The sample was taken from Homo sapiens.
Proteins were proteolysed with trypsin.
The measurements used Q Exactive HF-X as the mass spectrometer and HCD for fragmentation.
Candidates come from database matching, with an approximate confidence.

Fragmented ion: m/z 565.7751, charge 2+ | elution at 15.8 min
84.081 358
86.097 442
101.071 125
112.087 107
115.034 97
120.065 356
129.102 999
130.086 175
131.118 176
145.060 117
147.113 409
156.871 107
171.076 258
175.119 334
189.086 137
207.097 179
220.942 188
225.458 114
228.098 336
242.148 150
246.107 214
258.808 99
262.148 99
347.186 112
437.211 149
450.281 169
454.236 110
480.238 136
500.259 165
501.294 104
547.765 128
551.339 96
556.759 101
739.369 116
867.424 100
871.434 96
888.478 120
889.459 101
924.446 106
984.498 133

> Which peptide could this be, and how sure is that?
GGGPGKSPTQGST
Probability: 99%
Other possibilities: n/a

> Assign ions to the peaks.
K-NH3 immonium 84.081
Q immonium 101.071
y1 120.065
y2-H2O 189.086
y2 207.097
y3-H2O 246.107
b6-NH3 437.211
b6 454.236
y10^2 480.238
precursor-H2O^2 556.759
b9 739.369
b10 867.424
b11 924.446

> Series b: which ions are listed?
b6, b9, b10 and b11.